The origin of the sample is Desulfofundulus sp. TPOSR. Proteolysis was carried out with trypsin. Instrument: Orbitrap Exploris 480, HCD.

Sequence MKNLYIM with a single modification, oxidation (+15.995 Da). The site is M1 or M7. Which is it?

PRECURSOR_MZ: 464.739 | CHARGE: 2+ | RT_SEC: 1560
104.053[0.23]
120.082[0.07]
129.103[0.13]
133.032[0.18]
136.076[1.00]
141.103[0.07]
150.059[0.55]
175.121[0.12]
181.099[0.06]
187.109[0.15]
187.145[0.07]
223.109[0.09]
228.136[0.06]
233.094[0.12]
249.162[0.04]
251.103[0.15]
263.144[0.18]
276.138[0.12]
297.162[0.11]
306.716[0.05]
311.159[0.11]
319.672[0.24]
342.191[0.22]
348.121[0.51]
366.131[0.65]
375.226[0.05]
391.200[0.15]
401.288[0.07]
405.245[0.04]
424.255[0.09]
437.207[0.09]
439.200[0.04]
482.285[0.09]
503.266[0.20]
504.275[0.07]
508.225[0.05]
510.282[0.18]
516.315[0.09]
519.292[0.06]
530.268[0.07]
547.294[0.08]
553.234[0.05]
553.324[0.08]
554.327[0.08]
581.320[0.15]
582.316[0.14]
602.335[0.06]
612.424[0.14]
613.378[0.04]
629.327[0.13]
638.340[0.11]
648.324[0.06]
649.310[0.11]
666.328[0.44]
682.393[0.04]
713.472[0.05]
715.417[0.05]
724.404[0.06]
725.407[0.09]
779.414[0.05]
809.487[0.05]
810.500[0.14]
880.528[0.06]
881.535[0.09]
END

The answer is M1, corresponding to M(+15.99)KNLYIM. Supporting ion data: y1 at 150.059, b4 at 503.266 and b5 at 666.328. Fit: M1, not M7.

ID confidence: 0.95
Matched peaks: 104.05: imm. M; 136.08: imm. Y; 150.06: y1; 263.14: y2; 276.14: b2; 391.20: int NLY; 503.27: b4; 519.29: int KNLY; 602.34: b5-CH4SO; 648.32: b5-H2O; 649.31: b5-NH3; 666.33: b5; 715.42: b6-CH4SO; 779.41: b6